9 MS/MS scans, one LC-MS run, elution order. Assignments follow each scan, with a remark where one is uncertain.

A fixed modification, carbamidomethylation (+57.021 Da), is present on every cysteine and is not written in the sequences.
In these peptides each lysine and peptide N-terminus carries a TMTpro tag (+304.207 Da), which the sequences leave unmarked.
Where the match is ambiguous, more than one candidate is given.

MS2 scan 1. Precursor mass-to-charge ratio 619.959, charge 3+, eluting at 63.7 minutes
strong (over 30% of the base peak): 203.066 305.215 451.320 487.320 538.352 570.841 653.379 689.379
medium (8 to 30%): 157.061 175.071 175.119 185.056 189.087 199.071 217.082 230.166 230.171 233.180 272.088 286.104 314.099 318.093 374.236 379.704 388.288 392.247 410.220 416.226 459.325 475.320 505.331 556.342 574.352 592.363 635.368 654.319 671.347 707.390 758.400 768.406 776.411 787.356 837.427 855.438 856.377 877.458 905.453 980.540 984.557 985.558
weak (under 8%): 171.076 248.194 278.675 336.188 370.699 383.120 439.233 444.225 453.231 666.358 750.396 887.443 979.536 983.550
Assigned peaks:
* 451.320 = y1 +K
* 538.352 = y2 +S
* 653.379 = y3 +D
* 768.406 = y4 +D
* 855.438 = y5 +S
* 392.247 = b1 +S
* 505.331 = b2 +L
* 787.356 = b4 +S(ph)D
* 635.368 = y3-H2O
* 750.396 = y4-H2O
* 837.427 = y5-H2O
* 487.320 = b2-H2O
* 574.352 = b3-H3PO4
* 654.319 = b3-H2O
* 689.379 = b4-H3PO4
* 776.411 = b5-H3PO4
* 856.377 = b5-H2O
* 905.453 = b6-H3PO4
* 175.071 = DS-CO internal
* 185.056 = DS-H2O internal
* 189.087 = SE-CO internal
* 199.071 = SE-H2O internal
* 203.066 = DS internal
* 217.082 = SE internal
* 318.093 = SDD internal
* 305.215 = cleaved tag
Matches:
* SLS(ph)DSESDDSK | 45%
* SLSDS(ph)ESDDSK | 45%
* S(ph)LSDSESDDSK | 10%
Same sequence; the site is what is uncertain.

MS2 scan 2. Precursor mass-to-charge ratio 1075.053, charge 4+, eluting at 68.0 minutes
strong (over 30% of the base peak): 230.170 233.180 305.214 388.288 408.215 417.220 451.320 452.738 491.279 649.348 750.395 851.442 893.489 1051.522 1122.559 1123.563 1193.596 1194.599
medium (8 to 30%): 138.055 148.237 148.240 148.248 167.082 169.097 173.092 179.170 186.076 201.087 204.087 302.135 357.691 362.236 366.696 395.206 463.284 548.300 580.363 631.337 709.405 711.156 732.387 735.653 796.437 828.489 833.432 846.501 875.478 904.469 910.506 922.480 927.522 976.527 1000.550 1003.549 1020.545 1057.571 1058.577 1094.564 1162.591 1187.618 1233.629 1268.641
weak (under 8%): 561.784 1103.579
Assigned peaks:
* 451.320 = y1 +K
* 580.363 = y2 +E
* 709.405 = y3 +E
* 796.437 = y4 +S
* 893.489 = y5 +P
* 362.236 = b1 +G
* 491.279 = b2 +E
* 548.300 = b3 +G
* 649.348 = b4 +T
* 750.395 = b5 +T
* 851.442 = b6 +T
* 922.480 = b7 +A
* 1051.522 = b8 +E
* 1122.559 = b9 +A
* 1193.596 = b10 +A
* 875.478 = y5-H2O
* 976.527 = y6-H3PO4
* 1162.591 = y8-H3PO4
* 1233.629 = y9-H3PO4
* 910.506 = y12-H3PO4++
* 631.337 = b4-H2O
* 732.387 = b5-H2O
* 833.432 = b6-H2O
* 904.469 = b7-H2O
* 463.284 = a2
* 1094.564 = a9
* 169.097 = AP internal
* 173.092 = TA internal
* 201.087 = AE internal
* 302.135 = TAE internal
* 846.501 = PATGSK internal
* 305.214 = cleaved tag
* 1123.563 = b9 isotope
* 1194.599 = b10 isotope
Matches:
* GEGTTTAEAAPATGSKPDEPGKAGET(ph)PSEEK | 99%
Calculated monoisotopic mass: 4296.1793 Da; Explained intensity: 63%; Stretches of unproven order: P11-T26

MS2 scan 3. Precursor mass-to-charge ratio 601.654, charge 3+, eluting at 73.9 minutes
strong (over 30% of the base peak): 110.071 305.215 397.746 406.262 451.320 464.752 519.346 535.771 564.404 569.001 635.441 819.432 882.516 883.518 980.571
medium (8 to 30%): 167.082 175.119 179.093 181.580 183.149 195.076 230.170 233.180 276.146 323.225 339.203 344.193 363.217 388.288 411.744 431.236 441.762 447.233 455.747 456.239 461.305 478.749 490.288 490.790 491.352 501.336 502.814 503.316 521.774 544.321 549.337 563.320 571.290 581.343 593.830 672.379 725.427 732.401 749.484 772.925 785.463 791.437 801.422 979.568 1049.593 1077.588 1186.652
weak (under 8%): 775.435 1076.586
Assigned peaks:
* 451.320 = y1 +K
* 564.404 = y2 +L
* 635.441 = y3 +A
* 749.484 = y4 +N
* 549.337 = b2 +PF
* 732.401 = b4-H3PO4
* 819.432 = b5-H3PO4
* 478.749 = b6-H3PO4++
* 535.771 = b7-H3PO4++
* 571.290 = b8-H3PO4++
* 110.071 = H immonium
* 305.215 = cleaved tag
Matches:
* PFS(ph)NSHNALK | 75%
* PFSNS(ph)HNALK | 20%
Same sequence; the site is what is uncertain.

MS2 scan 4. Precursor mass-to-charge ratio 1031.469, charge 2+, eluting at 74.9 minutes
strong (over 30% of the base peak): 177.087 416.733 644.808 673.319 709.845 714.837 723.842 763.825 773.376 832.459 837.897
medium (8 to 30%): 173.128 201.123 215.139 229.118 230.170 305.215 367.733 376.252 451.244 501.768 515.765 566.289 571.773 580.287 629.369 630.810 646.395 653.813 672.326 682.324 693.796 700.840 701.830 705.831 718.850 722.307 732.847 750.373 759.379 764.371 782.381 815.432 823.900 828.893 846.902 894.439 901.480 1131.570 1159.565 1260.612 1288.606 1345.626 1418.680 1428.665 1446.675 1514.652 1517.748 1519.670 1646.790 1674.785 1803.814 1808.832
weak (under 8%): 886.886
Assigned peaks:
* 177.087 = y2 +SA
* 376.252 = b1 +A
* 646.395 = b3 +NR
* 832.459 = b5 +AD
* 693.796 = b9++
* 722.307 = b10++ +G
* 886.886 = b13++ +TVE
* 629.369 = b3-NH3
* 815.432 = b5-NH3
* 901.480 = b6-H3PO4
* 1159.565 = b8-H3PO4
* 580.287 = b8-H3PO4++
* 1288.606 = b9-H3PO4
* 644.808 = b9-H3PO4++
* 1345.626 = b10-H3PO4
* 673.319 = b10-H3PO4++
* 1446.675 = b11-H3PO4
* 723.842 = b11-H3PO4++
* 763.825 = b11-H2O++
* 773.376 = b12-H3PO4++
* 1674.785 = b13-H3PO4
* 837.897 = b13-H3PO4++
* 894.439 = b14-H3PO4++
* 173.128 = TV-CO internal
* 201.123 = TV internal
* 229.118 = VE internal
* 305.215 = cleaved tag
Matches:
* ANRADS(ph)EEEGTVELSA | 99%
Calculated monoisotopic mass: 2060.9224 Da; Explained intensity: 49%; Stretches of unproven order: N2-R3, A4-D5, S6-E9, T11-E13, S15-A16

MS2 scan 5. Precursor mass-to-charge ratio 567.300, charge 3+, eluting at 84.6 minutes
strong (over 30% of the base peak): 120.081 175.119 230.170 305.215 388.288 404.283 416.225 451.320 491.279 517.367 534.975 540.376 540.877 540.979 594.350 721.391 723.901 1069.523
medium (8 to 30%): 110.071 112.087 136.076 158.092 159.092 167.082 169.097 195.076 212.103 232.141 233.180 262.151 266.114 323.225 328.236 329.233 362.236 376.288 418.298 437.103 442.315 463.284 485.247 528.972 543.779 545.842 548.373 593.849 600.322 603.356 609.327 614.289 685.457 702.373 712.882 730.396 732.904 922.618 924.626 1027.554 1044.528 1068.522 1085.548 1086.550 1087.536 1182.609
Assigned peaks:
* 175.119 = y1 +R
* 232.141 = y2 +G
* 416.225 = y4 +PS
* 404.283 = b1 +V
* 517.367 = b2 +L
* 685.457 = b4 +PA
* 158.092 = y1-NH3
* 485.247 = y5-H3PO4
* 614.289 = y6-H3PO4
* 1085.548 = y10-H3PO4
* 593.849 = b8-H3PO4++
* 376.288 = a1
* 112.087 = R-NH3 immonium
* 120.081 = F immonium
* 305.215 = cleaved tag
* 1086.550 = y10-H3PO4 isotope
Matches:
* VLPAFRES(ph)PSGR | 99%
Calculated monoisotopic mass: 1698.8779 Da; Explained intensity: 28%; Stretches of unproven order: P3-A4, F5-S8, P9-S10

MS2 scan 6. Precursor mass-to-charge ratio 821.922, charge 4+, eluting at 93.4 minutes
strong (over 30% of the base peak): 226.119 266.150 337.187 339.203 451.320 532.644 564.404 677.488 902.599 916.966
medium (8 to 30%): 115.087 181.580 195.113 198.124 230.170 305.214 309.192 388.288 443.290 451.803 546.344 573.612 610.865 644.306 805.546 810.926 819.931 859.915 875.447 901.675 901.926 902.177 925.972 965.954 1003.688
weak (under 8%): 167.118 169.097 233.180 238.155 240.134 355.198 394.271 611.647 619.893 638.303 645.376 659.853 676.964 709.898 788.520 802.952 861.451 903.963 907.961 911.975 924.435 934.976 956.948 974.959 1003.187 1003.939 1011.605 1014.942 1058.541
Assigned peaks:
* 451.320 = y1 +K
* 564.404 = y2 +I
* 677.488 = y3 +L
* 805.546 = y4 +Q
* 902.599 = y5 +P
* 451.803 = y5++
* 619.893 = y9++
* 659.853 = b5++
* 788.520 = y4-NH3
* 443.290 = y5-NH3++
* 546.344 = b4-H3PO4++
* 610.865 = b5-H3PO4++
* 859.915 = b9-H3PO4++
* 924.435 = b10-H3PO4++
* 974.959 = b11-H3PO4++
* 1014.942 = b11-H2O++
* 240.134 = PAA internal
* 266.150 = PPA internal
* 337.187 = PPAA internal
* 339.203 = PQL internal
* 305.214 = cleaved tag
Matches:
* KRES(ph)ESES(ph)DETPPAAPQLIK | 50%
* KRES(ph)ES(ph)ESDETPPAAPQLIK | 40%
* KRES(ph)ESESDET(ph)PPAAPQLIK | 5%
Same sequence; the site is what is uncertain.

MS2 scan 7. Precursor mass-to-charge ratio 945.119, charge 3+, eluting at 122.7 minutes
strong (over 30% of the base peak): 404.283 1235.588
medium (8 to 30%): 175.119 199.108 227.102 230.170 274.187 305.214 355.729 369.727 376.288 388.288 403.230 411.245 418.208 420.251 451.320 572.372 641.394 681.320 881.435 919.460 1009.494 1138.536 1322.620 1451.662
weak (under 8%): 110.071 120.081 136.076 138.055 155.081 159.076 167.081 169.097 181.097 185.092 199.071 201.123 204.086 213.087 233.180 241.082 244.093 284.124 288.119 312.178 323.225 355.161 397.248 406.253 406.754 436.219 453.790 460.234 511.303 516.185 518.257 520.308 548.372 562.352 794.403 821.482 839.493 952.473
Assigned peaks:
* 175.119 = y1 +R
* 274.187 = y2 +V
* 403.230 = y3 +E
* 518.257 = y4 +D
* 681.320 = y5 +Y
* 794.403 = y6 +L
* 881.435 = y7 +S
* 952.473 = y8 +A
* 1009.494 = y9 +G
* 1138.536 = y10 +E
* 1235.588 = y11 +P
* 1322.620 = y12 +S
* 1451.662 = y13 +E
* 404.283 = b1 +V
* 572.372 = b3 +PA
* 641.394 = b4-H3PO4
* 839.493 = b6-H3PO4
* 919.460 = b6-H2O
* 376.288 = a1
* 159.076 = SA internal
* 167.081 = SP-H2O internal
* 169.097 = PA internal
* 181.097 = PT-H2O internal
* 185.092 = SP internal
* 199.108 = PT internal
* 201.123 = LS internal
* 227.102 = PE internal
* 284.124 = PEG internal
* 288.119 = SAE internal
* 355.161 = PEGA internal
* 136.076 = Y immonium
* 305.214 = cleaved tag
Matches:
* VPAS(ph)PTLSSSAESPEGASLYDEVR | 99%
Calculated monoisotopic mass: 2832.3391 Da; Explained intensity: 63%; Stretches of unproven order: P2-A3, S4-A11

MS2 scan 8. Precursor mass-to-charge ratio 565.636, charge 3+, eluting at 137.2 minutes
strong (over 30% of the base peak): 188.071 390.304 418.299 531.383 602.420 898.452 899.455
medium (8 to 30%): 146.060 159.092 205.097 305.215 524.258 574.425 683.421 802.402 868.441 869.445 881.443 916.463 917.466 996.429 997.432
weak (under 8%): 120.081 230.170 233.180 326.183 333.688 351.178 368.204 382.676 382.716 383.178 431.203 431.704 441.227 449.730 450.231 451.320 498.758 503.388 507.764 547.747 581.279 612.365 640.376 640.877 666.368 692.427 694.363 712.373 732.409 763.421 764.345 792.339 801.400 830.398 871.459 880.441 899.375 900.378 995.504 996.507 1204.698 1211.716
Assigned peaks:
* 205.097 = y1 +W
* 899.375 = y8
* 996.429 = y9 +P
* 418.299 = b1 +I
* 531.383 = b2 +L
* 602.420 = b3 +A
* 801.400 = y8-H3PO4
* 898.452 = y9-H3PO4
* 449.730 = y9-H3PO4++
* 995.504 = y10-H3PO4
* 640.376 = b11-H3PO4++
* 390.304 = a1
* 503.388 = a2
* 574.425 = a3
* 368.204 = PGGR internal
* 159.092 = W immonium
* 305.215 = cleaved tag
* 640.877 = b11-H3PO4++ isotope
Matches:
* ILAPPGGRSS(ph)GIW | 55%
* ILAPPGGRS(ph)SGIW | 40%
Same sequence; the site is what is uncertain.

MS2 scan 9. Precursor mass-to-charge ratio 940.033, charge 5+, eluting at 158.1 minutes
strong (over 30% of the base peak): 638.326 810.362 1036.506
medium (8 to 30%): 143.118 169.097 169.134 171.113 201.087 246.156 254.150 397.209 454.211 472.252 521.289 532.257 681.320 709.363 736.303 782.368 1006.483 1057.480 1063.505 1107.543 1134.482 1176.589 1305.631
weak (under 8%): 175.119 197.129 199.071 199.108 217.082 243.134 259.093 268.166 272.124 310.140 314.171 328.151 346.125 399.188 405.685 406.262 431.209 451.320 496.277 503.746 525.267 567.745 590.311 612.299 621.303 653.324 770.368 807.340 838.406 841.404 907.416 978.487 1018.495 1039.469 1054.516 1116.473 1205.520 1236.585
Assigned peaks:
* 175.119 = y1 +R
* 246.156 = y2 +A
* 472.252 = y4 +PE
* 1054.516 = y10
* 406.262 = b1 +T
* 521.289 = b2 +D
* 681.320 = b3 +C
* 810.362 = b4 +E
* 907.416 = b5 +P
* 1006.483 = b6 +V
* 1063.505 = b7 +G
* 1176.589 = b8 +L
* 1305.631 = b9 +E
* 638.326 = y6-H2O
* 709.363 = y7-H2O
* 838.406 = y8-H2O
* 1036.506 = y10-H2O
* 1107.543 = y11-H2O
* 1236.585 = y12-H2O
* 653.324 = a3
* 782.368 = a4
* 978.487 = a6
* 143.118 = GL-CO internal
* 169.097 = PA internal
* 169.134 = PV-CO internal
* 171.113 = GL internal
* 197.129 = PV internal
* 199.071 = SE-H2O internal
* 199.108 = PT internal
* 201.087 = AE internal
* 217.082 = SE internal
* 243.134 = LE internal
* 254.150 = PVG internal
* 259.093 = EE internal
* 268.166 = PAV internal
* 272.124 = AEA internal
* 310.140 = PTE-H2O internal
* 314.171 = ELA internal
* 328.151 = PTE internal
* 346.125 = SEE internal
* 397.209 = GLEP internal
* 399.188 = EAPT internal
* 496.277 = PVGLE internal
* 525.267 = PAVEQ internal
* 612.299 = PAVEQS internal
Matches:
* TDCEPVGLEPAVEQSS(ph)AASELAEASSEELAEAPTEAPSPEAR | 90%
Calculated monoisotopic mass: 4695.1231 Da; Explained intensity: 81%; Stretches of unproven order: P10-A32, P33-S38, P39-E40

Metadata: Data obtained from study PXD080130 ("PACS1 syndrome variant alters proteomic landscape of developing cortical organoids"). The material is from Homo sapiens. Sample details: material: cortical organoids. The protease used was trypsin. The spectra come from Orbitrap Fusion Lumos, and fragmentation was by HCD.